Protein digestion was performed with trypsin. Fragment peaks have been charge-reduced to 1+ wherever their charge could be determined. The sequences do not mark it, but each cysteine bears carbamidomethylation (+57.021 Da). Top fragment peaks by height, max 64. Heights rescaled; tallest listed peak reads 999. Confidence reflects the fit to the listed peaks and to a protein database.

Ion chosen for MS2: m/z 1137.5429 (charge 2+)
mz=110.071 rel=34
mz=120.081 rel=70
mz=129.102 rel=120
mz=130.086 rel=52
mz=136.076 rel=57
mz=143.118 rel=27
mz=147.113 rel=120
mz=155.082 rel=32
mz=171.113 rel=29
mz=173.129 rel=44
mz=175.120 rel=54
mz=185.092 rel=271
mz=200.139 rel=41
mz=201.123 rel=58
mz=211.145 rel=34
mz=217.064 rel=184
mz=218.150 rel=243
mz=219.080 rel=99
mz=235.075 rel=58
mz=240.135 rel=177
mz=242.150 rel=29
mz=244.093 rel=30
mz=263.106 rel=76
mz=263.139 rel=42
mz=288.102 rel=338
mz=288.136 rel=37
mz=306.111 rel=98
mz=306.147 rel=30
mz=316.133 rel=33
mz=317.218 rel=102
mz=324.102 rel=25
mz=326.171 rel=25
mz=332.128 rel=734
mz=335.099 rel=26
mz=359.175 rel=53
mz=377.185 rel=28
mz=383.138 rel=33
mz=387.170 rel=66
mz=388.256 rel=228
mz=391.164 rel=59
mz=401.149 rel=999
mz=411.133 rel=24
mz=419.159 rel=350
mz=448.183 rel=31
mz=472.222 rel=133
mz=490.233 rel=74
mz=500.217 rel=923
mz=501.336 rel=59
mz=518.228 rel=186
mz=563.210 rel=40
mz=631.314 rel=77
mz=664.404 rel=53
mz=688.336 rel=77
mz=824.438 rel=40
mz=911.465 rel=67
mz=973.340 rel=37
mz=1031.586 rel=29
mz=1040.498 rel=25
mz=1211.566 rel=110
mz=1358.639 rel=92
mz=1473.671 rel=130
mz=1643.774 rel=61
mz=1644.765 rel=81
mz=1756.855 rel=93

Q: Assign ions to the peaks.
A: b4-H2O (401.149); b5-H2O (500.217); b3 (332.128); b4 (419.159); int AM[Oxidation]S-H2O (288.102); b2 (185.092); y2 (218.150); y4 (388.256); b5 (518.228); int M[Oxidation]S-H2O (217.064); y13 (1473.671); y1-H2O (129.102); y1 (147.113); y11 (1211.566); y3 (317.218); int AM[Oxidation] (219.080); int AM[Oxidation]S (306.111); y16 (1756.855); y12 (1358.639); y15 13C (1644.765); b7 (688.336); b6 (631.314); a5 (490.233); imm F (120.081); y8 (911.465); y15 (1643.774); a4 (391.164); y5 (501.336); y2-NH3 (201.123); int M[Oxidation]S (235.075); imm Y (136.076); y6 (664.404); y1-NH3 (130.086); y2-H2O (200.139); y7 (824.438); int FGNE (448.183); int NE (244.093); int IG (171.113); int AVA (242.150); int IG-CO (143.118); y9 (1040.498); int CY (324.102); int SCY (411.133)

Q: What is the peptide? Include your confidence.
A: [Acetyl]-AAM[Oxidation]SVIGIDFGNESCYIAVAK, probability 99%

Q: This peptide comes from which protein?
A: 97 kDa heat shock protein isoform X1 (LOC118263319, A0A9R0E939, Spodoptera frugiperda), residues 2 to 22 (shared; other genes: 3).

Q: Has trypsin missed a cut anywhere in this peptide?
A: Zero missed sites.

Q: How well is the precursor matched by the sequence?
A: The calculated m/z equals 1137.5427; accordingly, the error equals +0.2 ppm.